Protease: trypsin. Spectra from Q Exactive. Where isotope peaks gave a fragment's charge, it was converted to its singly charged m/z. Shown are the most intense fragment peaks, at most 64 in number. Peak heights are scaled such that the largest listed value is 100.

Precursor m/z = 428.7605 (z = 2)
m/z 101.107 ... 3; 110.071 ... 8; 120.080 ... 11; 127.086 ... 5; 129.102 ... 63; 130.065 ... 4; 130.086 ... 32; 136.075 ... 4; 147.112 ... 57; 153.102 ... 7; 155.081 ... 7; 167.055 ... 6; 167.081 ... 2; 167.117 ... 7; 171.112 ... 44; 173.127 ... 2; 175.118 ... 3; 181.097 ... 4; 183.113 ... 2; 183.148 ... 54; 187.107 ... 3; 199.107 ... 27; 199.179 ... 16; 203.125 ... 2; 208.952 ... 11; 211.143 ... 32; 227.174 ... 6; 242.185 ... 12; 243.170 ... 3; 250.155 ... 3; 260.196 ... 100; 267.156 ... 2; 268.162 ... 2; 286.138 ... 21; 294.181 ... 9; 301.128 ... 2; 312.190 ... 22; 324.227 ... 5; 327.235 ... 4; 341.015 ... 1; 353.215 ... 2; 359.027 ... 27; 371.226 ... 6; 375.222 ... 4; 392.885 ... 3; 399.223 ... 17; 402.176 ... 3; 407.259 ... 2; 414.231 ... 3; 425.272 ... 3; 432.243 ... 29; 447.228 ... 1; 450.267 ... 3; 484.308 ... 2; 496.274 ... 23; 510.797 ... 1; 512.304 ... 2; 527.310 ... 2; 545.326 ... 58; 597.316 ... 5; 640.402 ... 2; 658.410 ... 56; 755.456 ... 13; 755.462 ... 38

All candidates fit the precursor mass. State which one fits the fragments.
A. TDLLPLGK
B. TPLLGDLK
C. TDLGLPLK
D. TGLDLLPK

Answer: B

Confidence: almost certain, 99%
What each peak is: 101.107 [K immonium], 129.102 [y1-H2O], 130.086 [y1-NH3], 147.112 [y1], 171.112 [a2], 181.097 [b2-H2O], 183.148 [internal PL-CO], 199.107 [b2], 199.179 [internal LL-CO], 211.143 [internal PL], 227.174 [internal LL], 242.185 [y2-H2O], 243.170 [y2-NH3], 260.196 [y2], 286.138 [internal LGD], 294.181 [b3-H2O], 312.190 [b3], 324.227 [internal PLL], 375.222 [y3], 399.223 [internal LLGD], 407.259 [b4-H2O], 414.231 [y4-H2O], 425.272 [b4], 432.243 [y4], 496.274 [internal PLLGD], 545.326 [y5], 597.316 [b6], 640.402 [y6-H2O], 658.410 [y6], 755.462 [y7]